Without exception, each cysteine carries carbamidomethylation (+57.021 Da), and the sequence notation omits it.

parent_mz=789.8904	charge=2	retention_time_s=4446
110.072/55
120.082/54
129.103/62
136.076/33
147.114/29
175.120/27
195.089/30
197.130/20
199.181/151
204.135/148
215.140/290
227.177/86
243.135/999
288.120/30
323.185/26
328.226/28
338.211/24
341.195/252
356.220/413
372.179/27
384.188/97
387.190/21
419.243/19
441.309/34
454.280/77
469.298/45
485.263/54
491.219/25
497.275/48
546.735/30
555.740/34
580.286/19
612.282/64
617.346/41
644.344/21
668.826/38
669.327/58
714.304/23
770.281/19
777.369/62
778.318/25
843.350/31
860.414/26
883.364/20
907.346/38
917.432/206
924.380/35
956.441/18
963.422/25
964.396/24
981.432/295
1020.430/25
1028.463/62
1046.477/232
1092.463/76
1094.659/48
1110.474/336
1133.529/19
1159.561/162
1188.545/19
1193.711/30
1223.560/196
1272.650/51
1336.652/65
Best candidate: LEIIEGM(ox)CYLHGK
Confidence: 99%
Lower-ranked matches: nothing close
Precursor mass error: +5.1 ppm
Explained intensity: 84%
Source protein: Receptor-interacting serine/threonine-protein kinase 1 (RIPK1, Q13546)
Protein's organism: Homo sapiens
Fragment assignments:
110.072 imm H
129.103 y1-H2O
136.076 imm Y
147.114 y1
195.089 internal HG
199.181 internal II-CO
204.135 y2
215.140 a2
227.177 internal II
243.135 b2
323.185 y3-H2O
328.226 a3
338.211 b3-H2O
341.195 y3
356.220 b3
454.280 y4
485.263 internal EIIE
491.219 y8++
546.735 y9-H2O++
555.740 y9++
580.286 y10-CH4SO++
612.282 y10++
617.346 y5
668.826 y11++
669.327 y11++ iso1
777.369 y6
860.414 y7-CH4SO
917.432 y8-CH4SO
981.432 y8
1046.477 y9-CH4SO
1092.463 y9-H2O
1110.474 y9
1159.561 y10-CH4SO
1223.560 y10
1272.650 y11-CH4SO
1336.652 y11

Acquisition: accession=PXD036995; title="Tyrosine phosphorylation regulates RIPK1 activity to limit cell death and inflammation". The sample material stems from Homo sapiens. Protein digestion was performed with trypsin. Recorded with HCD fragmentation (instrument: Orbitrap Fusion).